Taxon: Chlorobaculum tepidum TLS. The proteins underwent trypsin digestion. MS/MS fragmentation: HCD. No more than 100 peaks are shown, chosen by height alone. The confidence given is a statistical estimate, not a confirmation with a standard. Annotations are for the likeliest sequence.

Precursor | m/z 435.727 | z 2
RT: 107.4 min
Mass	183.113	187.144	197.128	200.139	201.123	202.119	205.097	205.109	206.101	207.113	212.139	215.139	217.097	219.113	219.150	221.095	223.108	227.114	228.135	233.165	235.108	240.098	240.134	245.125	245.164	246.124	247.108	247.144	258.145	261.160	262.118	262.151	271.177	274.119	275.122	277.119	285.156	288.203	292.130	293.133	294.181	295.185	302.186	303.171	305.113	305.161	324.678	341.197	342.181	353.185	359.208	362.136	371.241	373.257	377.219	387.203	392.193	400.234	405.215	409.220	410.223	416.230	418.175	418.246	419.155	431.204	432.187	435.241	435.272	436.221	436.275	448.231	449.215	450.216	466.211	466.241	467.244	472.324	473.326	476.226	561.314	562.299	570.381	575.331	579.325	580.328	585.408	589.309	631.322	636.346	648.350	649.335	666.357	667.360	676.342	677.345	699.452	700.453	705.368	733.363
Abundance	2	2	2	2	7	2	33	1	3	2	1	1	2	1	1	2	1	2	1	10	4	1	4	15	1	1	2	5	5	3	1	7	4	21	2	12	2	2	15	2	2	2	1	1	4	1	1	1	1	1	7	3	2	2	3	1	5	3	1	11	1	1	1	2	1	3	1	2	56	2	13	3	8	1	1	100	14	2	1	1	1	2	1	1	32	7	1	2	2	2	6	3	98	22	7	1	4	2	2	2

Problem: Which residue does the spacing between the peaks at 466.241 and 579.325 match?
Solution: A gap of 113.084 fits leucine or isoleucine (L/I), residue mass 113.084.

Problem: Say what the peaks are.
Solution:
183.113 int SL-H2O
201.123 int SL
205.097 b2
206.101 b2 isotope
207.113 int FS-CO
217.097 int FS-H2O
235.108 int FS
240.134 int SLG-H2O
245.125 y2-NH3
258.145 int SLG
262.151 y2
274.119 b3-H2O
275.122 b3-H2O isotope
292.130 b3
293.133 b3 isotope
324.678 y6-H2O++
377.219 a4
387.203 b4-H2O
392.193 y3-NH3
405.215 b4
409.220 y3
410.223 y3 isotope
448.231 y4-H2O
449.215 y4-NH3
450.216 y4-NH3 isotope
466.241 y4
467.244 y4 isotope
561.314 y5-H2O
562.299 y5-NH3
579.325 y5
580.328 y5 isotope
648.350 y6-H2O
649.335 y6-NH3
666.357 y6
667.360 y6 isotope

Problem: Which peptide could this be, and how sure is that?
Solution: GFSLGFSR
Est. probability: 99%

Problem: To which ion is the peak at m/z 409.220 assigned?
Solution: m/z 409.220 is labelled y3, which refers to the last 3 residues (FSR), charge 1+.

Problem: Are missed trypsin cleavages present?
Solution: No missed cleavages.

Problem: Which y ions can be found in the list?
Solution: y2, y3, y4, y5 and y6.

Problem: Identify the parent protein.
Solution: Glycosyltransferase (CT1415, Q8KCK0), residues 96 to 103.